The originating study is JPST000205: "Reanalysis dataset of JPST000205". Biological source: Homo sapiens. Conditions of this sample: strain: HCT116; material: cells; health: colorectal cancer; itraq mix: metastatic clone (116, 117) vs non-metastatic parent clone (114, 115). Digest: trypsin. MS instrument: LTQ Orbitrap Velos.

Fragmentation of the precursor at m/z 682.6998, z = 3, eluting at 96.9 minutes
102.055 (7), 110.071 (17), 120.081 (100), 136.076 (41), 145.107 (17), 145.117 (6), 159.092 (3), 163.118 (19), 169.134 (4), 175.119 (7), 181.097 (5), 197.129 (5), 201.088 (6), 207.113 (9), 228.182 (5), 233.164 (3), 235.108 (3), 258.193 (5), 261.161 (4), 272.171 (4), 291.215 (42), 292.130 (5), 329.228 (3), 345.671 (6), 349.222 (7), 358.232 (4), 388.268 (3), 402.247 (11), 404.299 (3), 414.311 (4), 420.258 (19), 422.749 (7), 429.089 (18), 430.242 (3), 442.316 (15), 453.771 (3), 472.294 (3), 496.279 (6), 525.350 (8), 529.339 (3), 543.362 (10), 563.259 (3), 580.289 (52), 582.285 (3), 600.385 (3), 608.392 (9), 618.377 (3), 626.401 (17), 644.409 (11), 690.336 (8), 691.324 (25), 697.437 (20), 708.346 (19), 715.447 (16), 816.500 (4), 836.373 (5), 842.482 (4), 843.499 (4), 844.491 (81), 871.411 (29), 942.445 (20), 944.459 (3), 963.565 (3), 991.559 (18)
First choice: [iTRAQ4plex]-LALTTAEFLAYQC[Carbamidomethyl]EK[iTRAQ4plex]
Confidence: secure
Not ruled out: none
PTMs: an iTRAQ 4-plex tag on the N-terminus, carbamidomethylation on C13 and an iTRAQ 4-plex tag on K15
Molecular formula: C87[13C]6H148N20[15N]2O27S
Calculated monoisotopic mass: 2045.0747 Da
Precursor mass error: +1.4 ppm
Cleavages seen: 14 of 14
Neutral mass: 2045.078 Da
Fragment annotation:
120.081 imm(F)
844.491 b_7
580.289 y_3
291.215 y_1
136.076 imm(Y)
871.411 y_5
691.324 y_4-NH3
697.437 b_6-H2O
942.445 y_6
708.346 y_4
420.258 y_2
991.559 b_8
626.401 b_5-H2O
715.447 b_6
442.316 b_3
402.247 y_2-H2O
644.409 b_5
543.362 b_4
207.113 internal AY-CO
690.336 y_4-H2O
525.350 b_4-H2O
102.055 imm(E)
345.671 y_4-H2O^2
201.088 internal AE
258.193 b_1
292.130 internal YQ
816.500 a_7
261.161 internal FL
235.108 internal AY
233.164 internal FL-CO
563.259 y_3-NH3
329.228 b_2
963.565 a_8